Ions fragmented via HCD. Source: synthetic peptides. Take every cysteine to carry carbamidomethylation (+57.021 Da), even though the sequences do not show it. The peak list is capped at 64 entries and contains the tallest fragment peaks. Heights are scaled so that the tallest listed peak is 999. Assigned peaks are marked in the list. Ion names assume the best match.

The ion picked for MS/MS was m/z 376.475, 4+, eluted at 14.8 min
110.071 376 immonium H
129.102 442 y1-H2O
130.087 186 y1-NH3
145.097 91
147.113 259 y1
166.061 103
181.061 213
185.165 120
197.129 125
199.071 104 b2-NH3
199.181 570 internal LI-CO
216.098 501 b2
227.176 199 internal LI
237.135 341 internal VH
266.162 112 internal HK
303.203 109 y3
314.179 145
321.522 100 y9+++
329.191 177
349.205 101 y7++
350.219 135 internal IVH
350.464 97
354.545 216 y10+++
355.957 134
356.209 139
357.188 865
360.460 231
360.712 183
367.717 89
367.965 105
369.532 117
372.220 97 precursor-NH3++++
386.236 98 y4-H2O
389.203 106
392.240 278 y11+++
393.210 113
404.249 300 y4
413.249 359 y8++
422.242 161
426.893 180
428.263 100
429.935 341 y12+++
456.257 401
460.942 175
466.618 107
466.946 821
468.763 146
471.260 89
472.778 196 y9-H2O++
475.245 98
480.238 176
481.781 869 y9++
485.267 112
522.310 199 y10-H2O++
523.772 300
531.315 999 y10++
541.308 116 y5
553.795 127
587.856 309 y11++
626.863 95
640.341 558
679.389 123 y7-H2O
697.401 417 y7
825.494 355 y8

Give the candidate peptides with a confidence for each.
SQLIVHKGVHTGVK
How sure: confident

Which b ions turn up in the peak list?
b2.

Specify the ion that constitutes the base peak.
That peak, m/z 531.315, is y10++: the last 10 residues (VHKGVHTGVK), charge 2+.